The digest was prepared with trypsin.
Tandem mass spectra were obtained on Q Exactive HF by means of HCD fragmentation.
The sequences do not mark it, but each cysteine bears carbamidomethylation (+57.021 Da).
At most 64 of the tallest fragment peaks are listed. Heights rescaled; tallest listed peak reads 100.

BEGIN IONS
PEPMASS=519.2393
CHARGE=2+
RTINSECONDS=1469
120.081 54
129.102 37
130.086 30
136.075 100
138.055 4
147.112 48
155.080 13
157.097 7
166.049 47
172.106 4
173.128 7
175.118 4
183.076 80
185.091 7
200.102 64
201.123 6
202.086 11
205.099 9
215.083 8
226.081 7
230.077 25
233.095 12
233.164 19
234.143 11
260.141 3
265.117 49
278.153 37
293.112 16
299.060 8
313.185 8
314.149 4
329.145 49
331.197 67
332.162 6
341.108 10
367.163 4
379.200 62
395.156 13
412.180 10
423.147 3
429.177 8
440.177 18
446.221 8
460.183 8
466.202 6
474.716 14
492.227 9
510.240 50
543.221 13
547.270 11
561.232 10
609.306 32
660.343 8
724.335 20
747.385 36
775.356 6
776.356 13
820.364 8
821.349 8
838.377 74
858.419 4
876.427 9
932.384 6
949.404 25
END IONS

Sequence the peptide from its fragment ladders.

Precursor record: m/z 519.2393 | charge 2+ | neutral mass 1036.464 Da.

Take water plus a proton (19.018) as the start and read the y series from the C-terminus:
y1 147.112: +128.094 = K
y2 278.153: +131.041 = M
y3 379.200: +101.047 = T
y4 510.240: +131.040 = M
y5 609.306: +99.066 = V
y6 724.335: +115.029 = D
y7 838.377: +114.042 = N
Remaining mass between the last y ion and MH+: 199.09 = tentatively A + Q, order unknown

The steps fix [199.09]NDVMTMK, where a mass stands for residues that they leave open.

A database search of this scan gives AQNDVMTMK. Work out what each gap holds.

AQ accounts for the 199.09 gap (calc. 199.096).
Whole peptide: calculated 1036.468 Da, measured 1036.464.

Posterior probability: 0.99
Interpreted peaks: 129.102 = y1-H2O+, 130.086 = y1-NH3+, 147.112 = y1+, 172.106 = a2+, 183.076 = b2-NH3+, 200.102 = b2+, 205.099 = int(MT-CO), 215.083 = int(MT-H2O), 230.077 = int(ND), 233.095 = int(MT), 260.141 = y2-H2O+, 278.153 = y2+, 329.145 = int(NDV), 332.162 = int(VMT), 379.200 = y3+, 460.183 = int(NDVM), 474.716 = y8-H2O++, 492.227 = y4-H2O+, 510.240 = y4+, 609.306 = y5+, 724.335 = y6+, 820.364 = y7-H2O+, 821.349 = y7-NH3+, 838.377 = y7+, 949.404 = y8-NH3+